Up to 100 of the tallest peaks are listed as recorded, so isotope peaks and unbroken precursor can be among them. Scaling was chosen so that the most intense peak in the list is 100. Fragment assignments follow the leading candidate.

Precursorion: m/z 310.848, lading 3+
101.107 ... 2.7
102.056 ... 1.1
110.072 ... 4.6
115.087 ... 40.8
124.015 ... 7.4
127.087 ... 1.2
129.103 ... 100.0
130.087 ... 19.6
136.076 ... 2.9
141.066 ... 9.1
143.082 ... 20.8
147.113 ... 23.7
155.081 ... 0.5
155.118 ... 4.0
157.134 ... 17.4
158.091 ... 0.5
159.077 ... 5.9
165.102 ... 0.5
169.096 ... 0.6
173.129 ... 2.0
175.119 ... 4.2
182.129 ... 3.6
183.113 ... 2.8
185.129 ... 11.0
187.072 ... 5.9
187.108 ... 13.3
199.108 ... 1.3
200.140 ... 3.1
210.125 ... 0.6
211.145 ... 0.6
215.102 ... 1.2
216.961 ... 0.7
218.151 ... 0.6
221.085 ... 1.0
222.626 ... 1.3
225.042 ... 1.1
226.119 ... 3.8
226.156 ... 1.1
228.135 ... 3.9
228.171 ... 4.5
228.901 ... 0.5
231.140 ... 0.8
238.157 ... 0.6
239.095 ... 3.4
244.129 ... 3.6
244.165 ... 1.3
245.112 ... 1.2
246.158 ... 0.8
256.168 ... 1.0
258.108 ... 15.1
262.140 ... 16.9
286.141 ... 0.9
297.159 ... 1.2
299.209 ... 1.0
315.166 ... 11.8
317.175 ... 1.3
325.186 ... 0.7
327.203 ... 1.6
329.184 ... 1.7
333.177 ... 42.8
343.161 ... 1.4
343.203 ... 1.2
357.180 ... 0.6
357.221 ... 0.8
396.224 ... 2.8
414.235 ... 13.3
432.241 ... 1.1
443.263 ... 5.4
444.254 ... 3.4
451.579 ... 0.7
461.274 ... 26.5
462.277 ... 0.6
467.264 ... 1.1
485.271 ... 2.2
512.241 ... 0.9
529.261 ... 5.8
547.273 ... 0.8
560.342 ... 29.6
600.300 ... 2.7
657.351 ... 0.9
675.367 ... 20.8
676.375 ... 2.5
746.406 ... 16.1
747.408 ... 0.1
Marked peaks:
101.107: K immonium
115.087: AA-CO internal
129.103: y1-H2O
130.087: y1-NH3
143.082: AA internal
147.113: y1
157.134: a2
159.077: AD-CO internal
185.129: b2
187.072: AD internal
187.108: DV-CO internal
200.140: KA internal
215.102: DV internal
222.626: y4-NH3++
228.171: a3
231.140: y4++
238.157: b3-H2O
244.129: y2-H2O
245.112: y2-NH3
256.168: b3
258.108: AAD internal
262.140: y2
286.141: ADV internal
299.209: VKA internal
315.166: y3-H2O
329.184: y6-H2O++
333.177: y3
357.180: AADV internal
414.235: ADVK internal
443.263: y4-H2O
461.274: y4
462.277: y4 isotope
560.342: y5
675.367: y6
676.375: y6 isotope
746.406: y7
747.408: y7 isotope
Ranking:
  LAADVKADK (99%)
Formula: C40H71N11O14; Calculated monoisotopic mass: 929.5182 Da; Share of listed intensity explained: 83%; Cleavages seen: 7 of 8; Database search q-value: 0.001; From protein: Carbamate kinase (HMPREF9195_01152, A0AA87TGI9); Measured neutral mass: 929.522 Da; Residues whose order the peaks leave open: L1-A2

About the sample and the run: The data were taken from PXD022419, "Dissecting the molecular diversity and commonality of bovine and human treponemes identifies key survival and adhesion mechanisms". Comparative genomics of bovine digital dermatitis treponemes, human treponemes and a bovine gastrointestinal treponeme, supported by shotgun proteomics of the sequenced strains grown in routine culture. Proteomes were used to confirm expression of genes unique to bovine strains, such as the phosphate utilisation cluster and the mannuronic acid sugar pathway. Sample details: organism: Treponema sp. T19; material: cell pellet. Proteins were digested with trypsin. The peptides were measured on Q Exactive.